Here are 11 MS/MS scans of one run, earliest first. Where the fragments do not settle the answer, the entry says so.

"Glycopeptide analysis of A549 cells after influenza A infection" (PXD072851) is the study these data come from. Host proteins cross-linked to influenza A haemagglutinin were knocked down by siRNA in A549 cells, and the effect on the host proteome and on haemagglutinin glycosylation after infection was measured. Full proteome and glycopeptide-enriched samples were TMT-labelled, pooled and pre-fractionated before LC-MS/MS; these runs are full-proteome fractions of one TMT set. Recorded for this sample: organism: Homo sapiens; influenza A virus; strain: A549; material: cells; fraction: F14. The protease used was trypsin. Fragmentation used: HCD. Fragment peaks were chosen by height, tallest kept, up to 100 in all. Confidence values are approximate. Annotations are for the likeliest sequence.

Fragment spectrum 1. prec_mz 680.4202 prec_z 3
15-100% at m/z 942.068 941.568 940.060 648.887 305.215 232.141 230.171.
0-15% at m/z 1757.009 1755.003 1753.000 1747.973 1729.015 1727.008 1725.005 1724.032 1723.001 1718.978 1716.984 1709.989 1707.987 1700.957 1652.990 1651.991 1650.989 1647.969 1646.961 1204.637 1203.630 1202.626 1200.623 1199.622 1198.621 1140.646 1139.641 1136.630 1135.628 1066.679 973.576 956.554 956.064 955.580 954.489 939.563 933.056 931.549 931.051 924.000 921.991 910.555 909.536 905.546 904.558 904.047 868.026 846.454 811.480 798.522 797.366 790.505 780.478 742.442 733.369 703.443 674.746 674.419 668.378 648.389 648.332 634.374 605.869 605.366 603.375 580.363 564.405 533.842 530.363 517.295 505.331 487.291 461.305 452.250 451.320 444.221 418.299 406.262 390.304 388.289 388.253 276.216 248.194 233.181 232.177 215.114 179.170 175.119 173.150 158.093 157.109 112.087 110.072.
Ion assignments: y1 at 175.12, y2 at 232.14, y4 at 444.22, y6 at 973.58, y6²⁺ at 487.29, y7²⁺ at 703.44, y9²⁺ at 811.48, b1 at 418.30, b2 at 505.33, b3 at 634.37, b4 at 1066.68, b4²⁺ at 533.84, b6²⁺ at 798.52, b8²⁺ at 904.56, y1-H2O at 157.11, y1-NH3 at 158.09, y2-NH3 at 215.11, y6-NH3 at 956.55, a1 at 390.30, p-H2O³⁺ at 674.42, p-NH3³⁺ at 674.75, int(PK(+304.21)PN(+0.98)) at 742.44, immonium R-NH3 at 112.09, whole tag at 305.22
Ranking:
#1 (+304.21)-LSEK(+304.21)PK(+304.21)PN(+0.98)GR [0.99]
PTMs: a TMTpro tag on the N-terminus, a TMTpro tag on K4, a TMTpro tag on K6 and deamidation on N8
Theoretical neutral mass: 2038.2357 Da
Mass error: +1.5 ppm
Intensity explained: 31%
Cleavages seen: 7 of 9
Residues whose order the peaks leave open: P5-K6, P7-N8

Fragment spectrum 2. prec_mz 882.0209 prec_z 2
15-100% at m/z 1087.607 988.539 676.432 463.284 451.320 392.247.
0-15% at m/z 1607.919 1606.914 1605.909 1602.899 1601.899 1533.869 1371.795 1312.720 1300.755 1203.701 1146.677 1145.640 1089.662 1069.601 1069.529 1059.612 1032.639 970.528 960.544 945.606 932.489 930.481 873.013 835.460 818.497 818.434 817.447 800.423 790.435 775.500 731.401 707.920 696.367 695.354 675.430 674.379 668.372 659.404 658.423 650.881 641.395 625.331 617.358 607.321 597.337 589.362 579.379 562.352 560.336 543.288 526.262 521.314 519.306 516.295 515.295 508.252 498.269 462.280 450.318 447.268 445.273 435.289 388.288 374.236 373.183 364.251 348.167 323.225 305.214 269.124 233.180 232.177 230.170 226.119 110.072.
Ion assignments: y1 at 451.32, y2 at 579.38, y3 at 676.43, y4 at 775.50, y5 at 945.61, y6 at 1032.64, y7 at 1089.66, y8 at 1146.68, y9 at 1203.70, y10 at 1300.76, y10²⁺ at 650.88, y11 at 1371.80, b1 at 392.25, b2 at 463.28, b3 at 560.34, b4 at 617.36, b5 at 674.38, b6 at 731.40, b7 at 818.43, b8 at 988.54, b9 at 1087.61, b11 at 1312.72, y2-NH3 at 562.35, y3-H2O at 658.42, y3-NH3 at 659.40, b2-H2O at 445.27, b7-H2O at 800.42, b8-H2O at 970.53, b9-H2O at 1069.60, a1 at 364.25, a2 at 435.29, a4 at 589.36, a7 at 790.44, a8 at 960.54, a9 at 1059.61, p-H2O²⁺ at 873.01, int(PQ) at 226.12, int(PGGG) at 269.12, int(PGGGSK(+42.01)) at 526.26, whole tag at 305.21
Ranking:
#1 (+304.21)-SAPGGGSK(+42.01)VPQK(+304.21) [0.90]
PTMs: a TMTpro tag on the N-terminus, acetylation on K8 and a TMTpro tag on K12
Theoretical neutral mass: 1762.0234 Da
Mass error: +2.2 ppm
Intensity explained: 73%
Cleavages seen: 11 of 11
Residues whose order the peaks leave open: none

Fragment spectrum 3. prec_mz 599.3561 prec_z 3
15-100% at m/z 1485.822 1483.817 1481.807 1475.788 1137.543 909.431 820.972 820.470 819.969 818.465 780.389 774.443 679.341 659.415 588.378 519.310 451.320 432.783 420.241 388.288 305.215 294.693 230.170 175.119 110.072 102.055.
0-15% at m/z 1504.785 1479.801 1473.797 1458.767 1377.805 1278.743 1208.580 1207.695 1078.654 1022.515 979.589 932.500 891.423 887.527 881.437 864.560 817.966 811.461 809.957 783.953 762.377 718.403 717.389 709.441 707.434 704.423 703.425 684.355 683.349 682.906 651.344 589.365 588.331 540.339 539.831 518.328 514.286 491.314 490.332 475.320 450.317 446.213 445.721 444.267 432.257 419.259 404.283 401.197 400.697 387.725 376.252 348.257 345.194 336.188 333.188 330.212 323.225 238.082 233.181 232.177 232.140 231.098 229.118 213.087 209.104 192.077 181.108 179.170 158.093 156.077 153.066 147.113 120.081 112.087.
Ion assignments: y1 at 175.12, y2 at 232.14, y3 at 333.19, y4 at 432.26, y5 at 864.56, y5²⁺ at 432.78, y6 at 979.59, y7 at 1078.65, y7²⁺ at 539.83, y8 at 1207.70, y9 at 1278.74, y10 at 1377.81, b1 at 419.26, b2 at 518.33, b3 at 589.37, b4 at 718.40, b6 at 932.50, b7²⁺ at 682.91, y1-NH3 at 158.09, b9-NH3²⁺ at 774.44, a2 at 490.33, immonium E at 102.06, immonium R-NH3 at 112.09, whole tag at 305.22
Ranking:
#1 (+304.21)-NVAEVDK(+304.21)VTGR [0.90]
PTMs: a TMTpro tag on the N-terminus and a TMTpro tag on K7
Theoretical neutral mass: 1795.0449 Da
Mass error: +0.9 ppm
Intensity explained: 18%
Cleavages seen: 10 of 10
Residues whose order the peaks leave open: none

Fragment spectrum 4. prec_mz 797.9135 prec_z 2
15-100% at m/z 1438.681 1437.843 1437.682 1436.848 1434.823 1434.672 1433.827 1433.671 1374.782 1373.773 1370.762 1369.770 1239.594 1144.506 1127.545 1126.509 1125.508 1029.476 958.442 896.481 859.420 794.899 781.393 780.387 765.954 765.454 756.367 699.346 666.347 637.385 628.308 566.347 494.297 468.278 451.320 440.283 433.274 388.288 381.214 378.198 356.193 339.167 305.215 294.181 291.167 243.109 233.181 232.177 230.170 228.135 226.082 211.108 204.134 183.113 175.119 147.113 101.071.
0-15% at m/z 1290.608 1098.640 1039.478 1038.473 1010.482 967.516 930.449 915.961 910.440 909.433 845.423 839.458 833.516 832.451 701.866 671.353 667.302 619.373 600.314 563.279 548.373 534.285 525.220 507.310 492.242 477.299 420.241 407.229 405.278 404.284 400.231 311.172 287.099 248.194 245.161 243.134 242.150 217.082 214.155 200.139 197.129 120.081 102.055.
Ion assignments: y1 at 451.32, y2 at 566.35, y3 at 637.39, y4 at 839.46, y5 at 896.48, y6 at 967.52, y7 at 1127.55, b1 at 468.28, b2 at 628.31, b3 at 699.35, b4 at 756.37, b5 at 958.44, b6 at 1029.48, b7 at 1144.51, y3-H2O at 619.37, a1 at 440.28, a2 at 600.31, a3 at 671.35, a5 at 930.45, whole tag at 305.22
Ranking:
#1 (+304.21)-YC(+57.02)AGW(+15.99)ADK(+304.21) [0.90]
PTMs: a TMTpro tag on the N-terminus, carbamidomethylation on C2, oxidation on W5 and a TMTpro tag on K8
Theoretical neutral mass: 1593.8107 Da
Mass error: +1.1 ppm
Intensity explained: 27%
Cleavages seen: 7 of 7
Residues whose order the peaks leave open: none

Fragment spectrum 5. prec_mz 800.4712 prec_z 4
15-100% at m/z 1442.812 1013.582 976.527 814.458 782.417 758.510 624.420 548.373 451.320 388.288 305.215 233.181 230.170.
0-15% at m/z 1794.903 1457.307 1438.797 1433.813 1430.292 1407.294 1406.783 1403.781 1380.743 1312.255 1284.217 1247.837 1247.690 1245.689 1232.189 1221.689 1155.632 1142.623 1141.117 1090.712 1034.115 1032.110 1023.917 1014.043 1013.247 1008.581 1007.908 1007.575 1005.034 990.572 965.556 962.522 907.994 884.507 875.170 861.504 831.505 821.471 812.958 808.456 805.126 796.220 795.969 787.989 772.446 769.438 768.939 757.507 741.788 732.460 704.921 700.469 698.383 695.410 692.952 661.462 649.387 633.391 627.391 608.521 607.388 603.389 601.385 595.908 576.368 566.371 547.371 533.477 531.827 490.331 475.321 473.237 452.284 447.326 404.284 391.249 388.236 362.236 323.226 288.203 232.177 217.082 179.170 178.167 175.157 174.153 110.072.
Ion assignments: y1 at 451.32, y2 at 548.37, y3 at 661.46, y4 at 758.51, y5²⁺ at 595.91, y6 at 1247.84, y6²⁺ at 624.42, y7²⁺ at 692.95, y8²⁺ at 787.99, y9²⁺ at 831.51, y11³⁺ at 741.79, y15²⁺ at 1312.26, y15³⁺ at 875.17, b1 at 362.24, b2 at 475.32, b3 at 576.37, b4 at 633.39, b5 at 732.46, b6 at 861.50, b7 at 976.53, b8²⁺ at 704.92, b9²⁺ at 769.44, b10²⁺ at 812.96, b11²⁺ at 907.99, b13²⁺ at 1005.03, b14³⁺ at 814.46, b16³⁺ at 884.51, a2 at 447.33, p-H2O⁴⁺ at 795.97, p-NH3⁴⁺ at 796.22, int(ES) at 217.08, int(GK(+304.21)) at 490.33, int(HGK(+304.21)) at 627.39, int(K(+304.21)ES) at 649.39, int(GK(+304.21)PL) at 700.47, immonium H at 110.07, whole tag at 305.22
Ranking:
#1 (+304.21)-GITGVEDK(+304.21)ESW(+3.99)HGK(+304.21)PLPK(+304.21) [0.90]
PTMs: a TMTpro tag on the N-terminus, a TMTpro tag on K8, oxidation to kynurenine on W11, a TMTpro tag on K14 and a TMTpro tag on K18
Theoretical neutral mass: 3197.8555 Da
Mass error: +0.1 ppm
Intensity explained: 52%
Cleavages seen: 17 of 17
Residues whose order the peaks leave open: none

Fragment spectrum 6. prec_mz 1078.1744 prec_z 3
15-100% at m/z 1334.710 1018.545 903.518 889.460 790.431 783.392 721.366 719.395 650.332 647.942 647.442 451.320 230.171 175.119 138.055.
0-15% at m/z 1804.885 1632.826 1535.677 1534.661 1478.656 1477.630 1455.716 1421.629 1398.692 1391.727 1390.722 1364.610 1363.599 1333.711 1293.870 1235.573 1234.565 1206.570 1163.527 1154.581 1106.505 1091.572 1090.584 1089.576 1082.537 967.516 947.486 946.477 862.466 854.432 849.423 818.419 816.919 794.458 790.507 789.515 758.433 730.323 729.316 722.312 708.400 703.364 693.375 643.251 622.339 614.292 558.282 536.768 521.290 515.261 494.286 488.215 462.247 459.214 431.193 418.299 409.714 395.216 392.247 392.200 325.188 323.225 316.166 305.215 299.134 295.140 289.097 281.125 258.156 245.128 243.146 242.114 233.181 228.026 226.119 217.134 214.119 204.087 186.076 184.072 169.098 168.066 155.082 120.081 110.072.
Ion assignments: y1 at 175.12, y3 at 459.21, y4 at 558.28, y7 at 783.39, y7²⁺ at 392.20, y8 at 854.43, y9 at 967.52, y10 at 1082.54, b1 at 392.25, b2 at 521.29, b3 at 650.33, b4 at 721.37, b5 at 818.42, b6 at 889.46, b7 at 946.48, b8 at 1106.51, b9 at 1163.53, b10 at 1234.57, b11 at 1363.60, b13 at 1477.63, b14 at 1534.66, y2-CH4SO at 258.16, y3-CH4SO at 395.22, y4-CH4SO at 494.29, y7-CH4SO at 719.40, y9-CH4SO at 903.52, y10-CH4SO at 1018.55, y11-CH4SO at 1089.58, y14-CH4SO at 1390.72, b4-H2O at 703.36, a3 at 622.34, a4 at 693.38, a5 at 790.43, a10 at 1206.57, int(PAG) at 226.12, int(PGS) at 242.11, int(AGC(+57.02)) at 289.10, int(GPGS) at 299.13, int(PFA) at 316.17, int(PGAV) at 325.19, int(PFAD) at 431.19, int(PGAVH) at 462.25, immonium H at 110.07, immonium F at 120.08, whole tag at 305.22, b7 13C at 947.49, y11-CH4SO 13C at 1090.58, b10 13C at 1235.57, b11 13C at 1364.61, y14-CH4SO 13C at 1391.73, b14 13C at 1535.68
Ranking:
#1 (+304.21)-SEEAPAGC(+57.02)GAEGGGPGSGPFADLAPGAVHM(+15.99)R as its M+3 isotope [0.99]
PTMs: a TMTpro tag on the N-terminus, carbamidomethylation on C8 and oxidation on M30
Theoretical neutral mass: 3228.4889 Da
Intensity explained: 67%
Cleavages seen: 20 of 30
Residues whose order the peaks leave open: P15-A21, P25-A27, H29-M30

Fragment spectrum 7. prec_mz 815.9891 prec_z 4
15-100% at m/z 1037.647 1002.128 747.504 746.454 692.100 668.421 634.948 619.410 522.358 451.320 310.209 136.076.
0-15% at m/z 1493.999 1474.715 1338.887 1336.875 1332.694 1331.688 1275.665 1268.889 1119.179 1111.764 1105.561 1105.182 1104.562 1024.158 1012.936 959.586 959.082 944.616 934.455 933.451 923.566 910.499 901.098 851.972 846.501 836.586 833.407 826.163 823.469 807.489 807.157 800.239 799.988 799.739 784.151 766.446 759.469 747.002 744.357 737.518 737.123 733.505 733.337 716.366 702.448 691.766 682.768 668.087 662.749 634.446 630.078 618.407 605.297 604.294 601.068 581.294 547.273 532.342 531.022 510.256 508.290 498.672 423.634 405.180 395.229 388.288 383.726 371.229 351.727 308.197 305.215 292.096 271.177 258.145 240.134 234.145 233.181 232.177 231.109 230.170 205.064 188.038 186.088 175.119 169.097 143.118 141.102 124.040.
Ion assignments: y1 at 451.32, y2 at 522.36, y3 at 619.41, y3²⁺ at 310.21, y4 at 766.45, y4²⁺ at 383.73, y5 at 823.47, y6 at 910.50, b1 at 737.52, b2 at 836.59, b3 at 1268.89, b3²⁺ at 634.95, b3³⁺ at 423.63, b5 at 1494.00, b5²⁺ at 747.50, b5³⁺ at 498.67, b6³⁺ at 531.02, b8²⁺ at 901.10, b8³⁺ at 601.07, b9²⁺ at 944.62, b9³⁺ at 630.08, b10²⁺ at 1002.13, b10³⁺ at 668.42, b11²⁺ at 1037.65, b11³⁺ at 692.10, b12²⁺ at 1119.18, b12³⁺ at 746.45, b13³⁺ at 784.15, y4-CH4SO at 702.45, y4-CH4SO²⁺ at 351.73, y5-CH4SO at 759.47, y6-CH4SO at 846.50, y7-CH4SO at 959.59, p-CH4SO⁴⁺ at 799.74, int(PA-CO) at 141.10, int(PA) at 169.10, int(GM(+15.99)) at 205.06, int(LSG-H2O) at 240.13, int(LSG) at 258.15, int(SGM(+15.99)) at 292.10, int(PPL) at 308.20, int(PPLS) at 395.23, int(LSGM(+15.99)) at 405.18, int(PPLSD) at 510.26, int(PPLSDA) at 581.29, immonium Y at 136.08, whole tag at 305.22, p-CH4SO⁴⁺ 13C at 799.99, p-CH4SO⁴⁺ 13C2 at 800.24
Ranking:
#1 (+304.21)-K(+304.21)VK(+304.21)PQPPLSDAYLSGM(+15.99)PAK(+304.21) as its M+1 isotope [0.99]
PTMs: a TMTpro tag on the N-terminus, a TMTpro tag on K1, a TMTpro tag on K3, oxidation on M16 and a TMTpro tag on K19
Theoretical neutral mass: 3258.9156 Da
Intensity explained: 75%
Cleavages seen: 16 of 18
Residues whose order the peaks leave open: P4-Q5, P7-L8

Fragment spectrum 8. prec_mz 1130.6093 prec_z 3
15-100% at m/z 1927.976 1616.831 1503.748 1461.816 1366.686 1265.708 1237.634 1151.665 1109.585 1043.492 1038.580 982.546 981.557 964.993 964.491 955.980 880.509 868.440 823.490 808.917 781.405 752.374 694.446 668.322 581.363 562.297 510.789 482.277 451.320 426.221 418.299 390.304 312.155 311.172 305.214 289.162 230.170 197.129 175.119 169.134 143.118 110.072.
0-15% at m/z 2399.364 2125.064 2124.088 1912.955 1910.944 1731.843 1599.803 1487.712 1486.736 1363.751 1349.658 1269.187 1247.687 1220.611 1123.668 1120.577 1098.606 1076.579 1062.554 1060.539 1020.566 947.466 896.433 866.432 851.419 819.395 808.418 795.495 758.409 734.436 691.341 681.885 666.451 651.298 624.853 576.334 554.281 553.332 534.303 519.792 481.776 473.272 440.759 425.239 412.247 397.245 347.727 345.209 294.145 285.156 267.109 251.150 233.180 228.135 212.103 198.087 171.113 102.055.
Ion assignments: y1 at 175.12, y2 at 289.16, y3 at 426.22, y4 at 554.28, y5 at 668.32, y6 at 781.41, y7 at 868.44, y9 at 1109.59, y10 at 1237.63, y11 at 1366.69, y12 at 1503.75, y12²⁺ at 752.37, y13 at 1616.83, y13²⁺ at 808.92, y14 at 1731.84, y14²⁺ at 866.43, y16 at 1927.98, y16²⁺ at 964.49, y18 at 2124.09, y18²⁺ at 1062.55, b1 at 418.30, b2 at 581.36, b3 at 694.45, b4 at 823.49, b5 at 880.51, b6 at 981.56, b7 at 1038.58, b8 at 1151.67, b9 at 1265.71, b11 at 1461.82, b17²⁺ at 1076.58, y5-NH3 at 651.30, y7-NH3 at 851.42, y10-NH3 at 1220.61, y11-NH3 at 1349.66, y13-NH3 at 1599.80, y16-NH3 at 1910.94, y16-NH3²⁺ at 955.98, b7-H2O at 1020.57, b9-H2O at 1247.69, a1 at 390.30, a3 at 666.45, a4 at 795.50, a8 at 1123.67, int(GI-CO) at 143.12, int(PV-CO) at 169.13, int(GI) at 171.11, int(PV) at 197.13, int(NP) at 212.10, int(IN) at 228.14, int(LH) at 251.15, int(HE) at 267.11, int(GIN) at 285.16, int(NPV) at 311.17, int(PVD) at 312.16, int(PVDL) at 425.24, int(PVDLH) at 562.30, int(PVDLHE) at 691.34, immonium E at 102.06, immonium H at 110.07, whole tag at 305.21, y16²⁺ 13C at 964.99
Ranking:
#1 (+304.21)-LYLEGTGINPVPVDLHEQQLSLNQHNR as its M+1 isotope [0.99]
PTMs: a TMTpro tag on the N-terminus
Theoretical neutral mass: 3387.7860 Da
Intensity explained: 78%
Cleavages seen: 23 of 26
Residues whose order the peaks leave open: P10-V11, P12-V13, Q19-L20

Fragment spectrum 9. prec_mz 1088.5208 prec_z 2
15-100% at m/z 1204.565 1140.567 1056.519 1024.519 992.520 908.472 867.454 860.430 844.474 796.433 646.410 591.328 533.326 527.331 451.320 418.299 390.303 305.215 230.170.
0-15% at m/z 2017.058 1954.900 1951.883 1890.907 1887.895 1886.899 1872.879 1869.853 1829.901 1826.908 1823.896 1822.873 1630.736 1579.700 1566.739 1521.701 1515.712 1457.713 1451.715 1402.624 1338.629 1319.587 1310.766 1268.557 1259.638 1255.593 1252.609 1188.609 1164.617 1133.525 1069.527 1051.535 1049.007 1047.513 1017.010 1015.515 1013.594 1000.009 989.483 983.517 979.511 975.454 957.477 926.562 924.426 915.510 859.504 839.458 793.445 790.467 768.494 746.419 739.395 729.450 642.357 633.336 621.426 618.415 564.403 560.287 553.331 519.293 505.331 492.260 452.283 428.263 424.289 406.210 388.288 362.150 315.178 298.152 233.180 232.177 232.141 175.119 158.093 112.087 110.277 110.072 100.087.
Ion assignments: y1 at 175.12, y2 at 232.14, y8 at 924.43, y12 at 1268.56, b1 at 418.30, b2 at 533.33, b3 at 646.41, b4 at 793.45, b5 at 908.47, b6 at 979.51, b9 at 1252.61, y1-NH3 at 158.09, y15-CH4SO at 1579.70, b4-CH4SO at 729.45, b5-CH4SO at 844.47, b6-CH4SO at 915.51, b9-CH4SO at 1188.61, b10-CH4SO at 1259.64, a1 at 390.30, a2 at 505.33, a3 at 618.42, p-CH4SO²⁺ at 1056.52, immonium R-NH3 at 112.09, whole tag at 305.22
Ranking:
#1 (+304.21)-LDLM(+15.99)DAGTDAM(+31.99)DVLMGR [0.45]
#2 (+304.21)-LDLM(+15.99)DAGTDAMDVLM(+31.99)GR [0.40]

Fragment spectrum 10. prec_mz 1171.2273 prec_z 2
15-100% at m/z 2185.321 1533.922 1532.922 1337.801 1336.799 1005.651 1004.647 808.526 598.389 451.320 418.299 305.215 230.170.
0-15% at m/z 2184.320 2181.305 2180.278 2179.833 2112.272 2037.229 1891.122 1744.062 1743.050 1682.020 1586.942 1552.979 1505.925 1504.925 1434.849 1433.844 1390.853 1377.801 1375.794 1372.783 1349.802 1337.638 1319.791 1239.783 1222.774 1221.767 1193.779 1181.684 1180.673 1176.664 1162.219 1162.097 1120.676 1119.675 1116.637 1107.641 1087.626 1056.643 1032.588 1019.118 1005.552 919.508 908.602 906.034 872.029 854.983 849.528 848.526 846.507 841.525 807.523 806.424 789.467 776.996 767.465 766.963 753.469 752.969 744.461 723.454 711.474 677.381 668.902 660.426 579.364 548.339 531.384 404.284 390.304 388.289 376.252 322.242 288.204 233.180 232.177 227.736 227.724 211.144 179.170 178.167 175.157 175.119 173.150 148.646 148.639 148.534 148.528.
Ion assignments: y1 at 451.32, y2 at 598.39, y3 at 711.47, y4 at 808.53, y6 at 1004.65, y7 at 1119.68, b1 at 418.30, b2 at 531.38, b3 at 660.43, b4 at 789.47, b5 at 1221.77, b6 at 1336.80, b6²⁺ at 668.90, b7 at 1433.84, b8 at 1532.92, b8²⁺ at 766.96, b10 at 1743.05, b10²⁺ at 872.03, a1 at 390.30, a5 at 1193.78, a8 at 1504.93, p-NH3²⁺ at 1162.22, int(PL) at 211.14, int(K(+304.21)D) at 548.34, int(EK(+304.21)D) at 677.38, int(K(+304.21)DPV) at 744.46, int(EEK(+304.21)D) at 806.42, whole tag at 305.22, b8²⁺ 13C at 767.47, y6 13C at 1005.65, y7 13C at 1120.68, b5 13C at 1222.77, b6 13C at 1337.80, b7 13C at 1434.85, a8 13C at 1505.93, b8 13C at 1533.92, b10 13C at 1744.06
Ranking:
#1 (+304.21)-LLEEK(+304.21)DPVPLFK(+304.21) as its M+1 isotope [0.99]
PTMs: a TMTpro tag on the N-terminus, a TMTpro tag on K5 and a TMTpro tag on K12
Theoretical neutral mass: 2339.4286 Da
Intensity explained: 71%
Cleavages seen: 11 of 11
Residues whose order the peaks leave open: none

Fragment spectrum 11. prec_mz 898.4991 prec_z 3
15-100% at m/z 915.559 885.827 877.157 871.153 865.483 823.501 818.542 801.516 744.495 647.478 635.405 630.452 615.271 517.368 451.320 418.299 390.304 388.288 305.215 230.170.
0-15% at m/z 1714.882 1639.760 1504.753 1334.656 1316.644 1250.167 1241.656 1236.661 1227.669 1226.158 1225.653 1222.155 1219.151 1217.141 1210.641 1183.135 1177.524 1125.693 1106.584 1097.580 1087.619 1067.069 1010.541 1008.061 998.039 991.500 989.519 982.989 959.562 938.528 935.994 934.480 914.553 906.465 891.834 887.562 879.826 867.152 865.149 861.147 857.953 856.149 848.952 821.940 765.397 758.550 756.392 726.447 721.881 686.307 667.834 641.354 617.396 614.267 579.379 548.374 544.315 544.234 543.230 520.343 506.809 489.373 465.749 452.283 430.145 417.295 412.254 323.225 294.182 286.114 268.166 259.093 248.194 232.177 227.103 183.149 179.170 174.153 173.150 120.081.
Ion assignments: y1 at 451.32, y3 at 579.38, y4 at 726.45, y5 at 823.50, y5²⁺ at 412.25, y6 at 938.53, b6 at 959.56, b7 at 1087.62, b7²⁺ at 544.32, b10²⁺ at 721.88, b11²⁺ at 765.40, b12²⁺ at 821.94, b14²⁺ at 935.99, b11-H2O²⁺ at 756.39, immonium F at 120.08, whole tag at 305.22
Ranking:
#1 (+304.21)-DRGNVLQPEESLLDPFGAK(+304.21) [0.90]
PTMs: a TMTpro tag on the N-terminus and a TMTpro tag on K19
Theoretical neutral mass: 2692.4681 Da
Mass error: +2.7 ppm
Intensity explained: 17%
Cleavages seen: 10 of 18
Residues whose order the peaks leave open: D1-L6, P8-E10, G17-A18